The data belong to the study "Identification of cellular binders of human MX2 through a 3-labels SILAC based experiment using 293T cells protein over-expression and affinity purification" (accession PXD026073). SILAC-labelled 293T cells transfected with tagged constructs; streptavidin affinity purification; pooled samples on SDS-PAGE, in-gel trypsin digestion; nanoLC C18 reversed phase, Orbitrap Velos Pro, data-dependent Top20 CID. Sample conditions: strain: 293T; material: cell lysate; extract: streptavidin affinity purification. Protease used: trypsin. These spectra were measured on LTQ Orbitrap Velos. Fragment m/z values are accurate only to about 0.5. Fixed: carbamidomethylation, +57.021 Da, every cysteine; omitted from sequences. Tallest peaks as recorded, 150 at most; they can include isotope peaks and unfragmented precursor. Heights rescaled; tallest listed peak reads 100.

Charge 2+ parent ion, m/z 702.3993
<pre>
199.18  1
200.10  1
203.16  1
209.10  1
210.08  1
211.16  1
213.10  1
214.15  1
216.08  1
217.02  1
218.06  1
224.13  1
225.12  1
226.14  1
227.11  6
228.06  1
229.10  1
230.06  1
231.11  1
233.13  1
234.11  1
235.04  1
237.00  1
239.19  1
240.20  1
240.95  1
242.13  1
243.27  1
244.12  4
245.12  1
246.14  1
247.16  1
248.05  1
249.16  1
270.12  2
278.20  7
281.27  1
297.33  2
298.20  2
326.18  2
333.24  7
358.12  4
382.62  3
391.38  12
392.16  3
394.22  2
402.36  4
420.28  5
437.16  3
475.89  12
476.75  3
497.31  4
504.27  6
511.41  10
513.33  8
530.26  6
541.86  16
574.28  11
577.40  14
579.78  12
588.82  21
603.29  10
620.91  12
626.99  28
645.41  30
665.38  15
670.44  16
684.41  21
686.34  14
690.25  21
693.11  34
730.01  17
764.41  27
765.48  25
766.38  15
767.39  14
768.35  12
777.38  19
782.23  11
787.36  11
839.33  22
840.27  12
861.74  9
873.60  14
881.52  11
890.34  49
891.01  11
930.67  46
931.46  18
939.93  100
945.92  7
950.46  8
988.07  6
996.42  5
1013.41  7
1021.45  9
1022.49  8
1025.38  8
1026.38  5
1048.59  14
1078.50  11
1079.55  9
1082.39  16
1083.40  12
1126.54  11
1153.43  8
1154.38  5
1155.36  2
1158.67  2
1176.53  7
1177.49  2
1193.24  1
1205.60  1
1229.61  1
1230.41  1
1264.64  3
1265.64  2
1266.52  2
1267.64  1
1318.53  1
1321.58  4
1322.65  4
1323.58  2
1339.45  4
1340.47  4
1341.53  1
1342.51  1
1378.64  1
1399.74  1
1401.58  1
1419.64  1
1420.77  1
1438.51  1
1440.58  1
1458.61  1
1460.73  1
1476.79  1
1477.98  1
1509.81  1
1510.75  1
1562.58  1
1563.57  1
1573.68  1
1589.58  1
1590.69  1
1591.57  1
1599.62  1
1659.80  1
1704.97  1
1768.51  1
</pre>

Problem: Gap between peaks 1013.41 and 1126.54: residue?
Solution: Observed 113.13, residue mass 113.08, matched to leucine or isoleucine (L/I).

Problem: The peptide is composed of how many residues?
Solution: Length: 13 residues.

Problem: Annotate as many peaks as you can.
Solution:
mz,ion
890.34,y8
693.11,precursor-H2O++
645.41,y12++
626.99,b6
588.82,y11++
777.38,y7
1048.59,y10
579.78,y11-H2O++
391.38,y3
1126.54,b11
1176.53,y11
1013.41,b10
278.20,y2
504.27,y4
996.42,b10-NH3
497.31,b5-NH3
1177.49,y11 13C

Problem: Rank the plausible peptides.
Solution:
1. NIQGTITGDILPR[Label:13C(6)], very high, 99%

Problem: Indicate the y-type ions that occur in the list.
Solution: y2, y3, y4, y7, y8, y10, y11 and y12.

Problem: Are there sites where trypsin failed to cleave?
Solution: It has none.

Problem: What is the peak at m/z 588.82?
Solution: You are looking at y11++ at m/z 588.82, which corresponds to the last 11 residues (QGTITGDILPR), charge 2+.